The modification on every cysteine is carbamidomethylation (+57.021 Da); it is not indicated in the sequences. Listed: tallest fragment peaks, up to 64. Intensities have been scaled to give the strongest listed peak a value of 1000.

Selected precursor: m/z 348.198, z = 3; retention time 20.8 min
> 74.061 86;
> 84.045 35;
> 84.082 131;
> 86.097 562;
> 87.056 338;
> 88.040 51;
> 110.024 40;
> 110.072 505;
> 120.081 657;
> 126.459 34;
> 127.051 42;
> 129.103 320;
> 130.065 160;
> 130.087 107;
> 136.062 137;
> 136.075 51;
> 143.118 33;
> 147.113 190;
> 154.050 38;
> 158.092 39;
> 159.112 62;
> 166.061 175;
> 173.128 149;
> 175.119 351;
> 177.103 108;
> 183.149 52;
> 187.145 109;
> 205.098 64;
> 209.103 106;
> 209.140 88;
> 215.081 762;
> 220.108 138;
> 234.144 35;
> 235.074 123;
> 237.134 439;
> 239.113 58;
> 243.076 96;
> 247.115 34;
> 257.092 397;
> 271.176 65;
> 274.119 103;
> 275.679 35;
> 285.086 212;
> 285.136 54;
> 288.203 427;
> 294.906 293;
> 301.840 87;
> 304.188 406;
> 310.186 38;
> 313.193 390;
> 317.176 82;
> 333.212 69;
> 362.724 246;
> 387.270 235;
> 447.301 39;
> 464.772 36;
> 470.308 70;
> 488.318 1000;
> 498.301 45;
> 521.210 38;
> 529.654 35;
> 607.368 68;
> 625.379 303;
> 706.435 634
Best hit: NGFVHTVIR
Match probability: 0.99
Modified residues: none
Molecular formula: C47H75N15O12
Matched intensity: 61%
Bond coverage: 7 of 8
Protein: Uncharacterized protein (SMACR_09936, A0A8S8Z9M6)
Position in protein: 66-74
Ions assigned:
ion	m/z
y4	488.318
imm. F	120.081
y6-H2O	706.435
imm. L/I	86.097
imm. H	110.072
internal VH	237.134
y2	288.203
y5-H2O(2+)	304.188
y5(2+)	313.193
y1	175.119
a1	87.056
y5	625.379
y6(2+)	362.724
y3	387.270
internal GF-CO	177.103
internal VH-CO	209.140
imm. T	74.061
y4-H2O	470.308
y5-H2O	607.368
y2-NH3	271.176
internal GF	205.098
internal HT	239.113
y1-NH3	158.092
y8(3+)	310.186
y8(2+)	464.772

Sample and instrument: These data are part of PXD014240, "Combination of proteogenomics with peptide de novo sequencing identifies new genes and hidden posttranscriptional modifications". The sample comes from Sordaria macrospora. The proteins were cleaved with trypsin.